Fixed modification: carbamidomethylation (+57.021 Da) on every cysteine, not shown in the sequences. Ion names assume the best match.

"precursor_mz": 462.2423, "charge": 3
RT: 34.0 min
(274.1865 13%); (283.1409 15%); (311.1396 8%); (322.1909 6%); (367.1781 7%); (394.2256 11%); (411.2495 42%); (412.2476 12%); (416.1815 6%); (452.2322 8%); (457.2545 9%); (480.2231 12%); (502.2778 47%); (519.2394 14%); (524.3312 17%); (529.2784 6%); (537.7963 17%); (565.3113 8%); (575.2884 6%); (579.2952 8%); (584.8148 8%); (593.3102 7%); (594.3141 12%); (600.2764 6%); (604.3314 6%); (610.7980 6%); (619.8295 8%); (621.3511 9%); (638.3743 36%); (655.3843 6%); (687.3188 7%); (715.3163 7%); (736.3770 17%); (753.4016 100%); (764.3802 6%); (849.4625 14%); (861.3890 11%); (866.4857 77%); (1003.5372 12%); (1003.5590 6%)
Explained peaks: 274.1865 [y2]; 411.2495 [y3]; 524.3312 [y4]; 638.3743 [y5]; 753.4016 [y6]; 866.4857 [y7]; 1003.5372 [y8]; 502.2778 [y8 2+]; 537.7963 [y9 2+]; 311.1396 [b2]; 519.2394 [b4]; 861.3890 [b7]; 394.2256 [y3-NH3]; 621.3511 [y5-NH3]; 736.3770 [y6-NH3]; 849.4625 [y7-NH3]; 529.2784 [y9-NH3 2+]; 283.1409 [a2]; 322.1909 [int. AHI]; 480.2231 [int. HIDN]
Assignment: FYAHIDNLHVR, firm
Modified residues: none | Molecular formula: C64H93N19O16 | Calculated mass: 1383.7048 Da | Matched intensity: 76% | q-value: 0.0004 | Precursor neutral mass: 1383.705 Da

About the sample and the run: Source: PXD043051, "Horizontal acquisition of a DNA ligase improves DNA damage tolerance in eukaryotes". The sample derives from Adineta vaga. Recorded for this sample: material: whole animal soluble protein extract. Digestion: trypsin. Instrument = timsTOF Pro.